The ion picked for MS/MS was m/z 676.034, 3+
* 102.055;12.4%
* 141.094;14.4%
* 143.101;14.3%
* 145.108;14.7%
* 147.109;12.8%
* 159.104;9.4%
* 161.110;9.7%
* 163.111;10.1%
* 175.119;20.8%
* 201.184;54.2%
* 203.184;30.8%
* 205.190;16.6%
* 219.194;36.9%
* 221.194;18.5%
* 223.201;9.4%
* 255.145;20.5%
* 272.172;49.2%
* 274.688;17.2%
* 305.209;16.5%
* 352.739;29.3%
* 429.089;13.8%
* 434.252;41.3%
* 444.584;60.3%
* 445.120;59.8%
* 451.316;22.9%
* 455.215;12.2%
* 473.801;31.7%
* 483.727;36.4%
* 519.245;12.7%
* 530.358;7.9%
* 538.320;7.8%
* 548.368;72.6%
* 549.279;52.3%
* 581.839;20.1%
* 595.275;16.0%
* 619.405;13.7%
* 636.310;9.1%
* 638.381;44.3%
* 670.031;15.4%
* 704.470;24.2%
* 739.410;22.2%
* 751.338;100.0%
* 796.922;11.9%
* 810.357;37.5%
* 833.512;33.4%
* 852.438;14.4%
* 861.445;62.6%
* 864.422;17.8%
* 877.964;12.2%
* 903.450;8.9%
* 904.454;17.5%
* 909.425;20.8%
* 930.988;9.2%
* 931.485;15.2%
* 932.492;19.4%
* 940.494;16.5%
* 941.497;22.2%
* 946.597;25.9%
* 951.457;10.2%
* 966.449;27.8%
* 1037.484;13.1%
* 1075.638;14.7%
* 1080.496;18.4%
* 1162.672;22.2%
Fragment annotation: [(175.119, "y1 +R"), (272.172, "y2 +P"), (704.470, "y3 +K(itraq8)"), (352.739, "y3++"), (833.512, "y4 +E"), (946.597, "y5 +L"), (473.801, "y5++"), (1075.638, "y6 +E"), (538.320, "y6++"), (1162.672, "y7 +S"), (581.839, "y7++"), (638.381, "y8++ +L"), (739.410, "y10++ +SD"), (796.922, "y11++ +D"), (434.252, "b1 +(itraq8)-E"), (549.279, "b2 +D"), (636.310, "b3 +S"), (751.338, "b4 +D"), (864.422, "b5 +L"), (951.457, "b6 +S"), (1080.496, "b7 +E"), (877.964, "b10++ +LEK(itraq8)"), (255.145, "y2-NH3"), (670.031, "prec-H2O+++"), (530.358, "int. K(itraq8)P"), (102.055, "imm E"), (305.209, "cleaved tag")]
Candidate peptides:
1. (itraq8)-EDSDLSELEK(itraq8)PR	secure, 99%
Mods: an iTRAQ 8-plex tag on the N-terminus and an iTRAQ 8-plex tag on K10
Molecular formula: C72[13C]14H144N22[15N]2O31
Theoretical neutral mass: 2025.0840 Da
Observed mass: 2025.080 Da

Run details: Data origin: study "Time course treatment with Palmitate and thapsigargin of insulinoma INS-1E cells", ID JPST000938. Organism: Rattus rattus. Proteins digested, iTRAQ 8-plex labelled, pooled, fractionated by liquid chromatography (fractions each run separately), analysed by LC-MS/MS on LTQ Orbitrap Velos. Experimental condition: material: INS-1E insulinoma cells; strain: INS-1E. Digestion of the proteins employed trypsin. Spectra were recorded on LTQ Orbitrap Velos using HCD fragmentation.